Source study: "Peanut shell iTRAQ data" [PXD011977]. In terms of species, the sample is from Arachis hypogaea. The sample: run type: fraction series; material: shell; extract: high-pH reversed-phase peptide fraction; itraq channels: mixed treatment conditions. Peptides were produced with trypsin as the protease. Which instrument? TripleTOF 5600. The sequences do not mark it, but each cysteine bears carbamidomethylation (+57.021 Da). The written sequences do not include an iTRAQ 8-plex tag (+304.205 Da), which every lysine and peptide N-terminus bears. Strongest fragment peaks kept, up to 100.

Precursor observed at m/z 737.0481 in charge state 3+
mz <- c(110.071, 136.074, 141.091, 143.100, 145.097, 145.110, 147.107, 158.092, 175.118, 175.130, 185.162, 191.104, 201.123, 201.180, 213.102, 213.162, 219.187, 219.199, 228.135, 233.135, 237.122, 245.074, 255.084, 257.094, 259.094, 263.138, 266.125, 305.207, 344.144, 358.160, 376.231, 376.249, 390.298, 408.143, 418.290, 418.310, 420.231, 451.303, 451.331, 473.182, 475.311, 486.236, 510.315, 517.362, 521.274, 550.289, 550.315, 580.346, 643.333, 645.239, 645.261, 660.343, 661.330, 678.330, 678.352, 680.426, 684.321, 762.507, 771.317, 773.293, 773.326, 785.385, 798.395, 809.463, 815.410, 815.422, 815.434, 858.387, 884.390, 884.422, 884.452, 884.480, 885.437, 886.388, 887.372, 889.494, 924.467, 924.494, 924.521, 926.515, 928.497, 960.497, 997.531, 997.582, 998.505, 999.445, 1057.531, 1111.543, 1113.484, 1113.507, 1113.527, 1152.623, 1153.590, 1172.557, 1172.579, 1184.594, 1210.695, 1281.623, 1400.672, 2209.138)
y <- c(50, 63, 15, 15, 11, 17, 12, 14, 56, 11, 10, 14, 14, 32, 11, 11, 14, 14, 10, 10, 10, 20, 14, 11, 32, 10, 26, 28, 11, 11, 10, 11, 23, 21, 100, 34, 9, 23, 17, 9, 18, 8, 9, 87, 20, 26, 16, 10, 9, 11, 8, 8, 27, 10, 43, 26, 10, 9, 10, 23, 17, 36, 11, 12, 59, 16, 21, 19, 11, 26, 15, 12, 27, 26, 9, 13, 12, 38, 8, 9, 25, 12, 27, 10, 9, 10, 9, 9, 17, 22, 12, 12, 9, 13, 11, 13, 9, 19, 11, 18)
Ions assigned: 175.118 is y1 +R, 550.289 is y4 +FLD, 678.352 is y5 +Q, 815.410 is y6 +H, 928.497 is y7 +I, 1057.531 is y8 +E, 1172.579 is y9 +D, 643.333 is y10++ +L, 1400.672 is y11 +D, 418.290 is b1 +I, 517.362 is b2 +V, 680.426 is b3 +Y, 809.463 is b4 +E, 924.494 is b5 +D, 1152.623 is b7 +LD, 1281.623 is b8 +E, 960.497 is b13++, 158.092 is y1-NH3, 660.343 is y5-H2O, 661.330 is y5-NH3, 798.395 is y6-NH3, 390.298 is a1, 2209.138 is prec, 344.144 is DLD internal, 358.160 is EDL internal, 473.182 is EDLD internal, 110.071 is immonium H, 136.074 is immonium Y
Likeliest peptide: IVYEDLDEIHQFLDR (confidence 0.99)
Elemental formula: C93[13C]7H153N24[15N]O31 | Theoretical neutral mass: 2208.1370 Da | Bonds covered: 13 of 14 | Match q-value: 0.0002 | Neutral mass: 2208.122 Da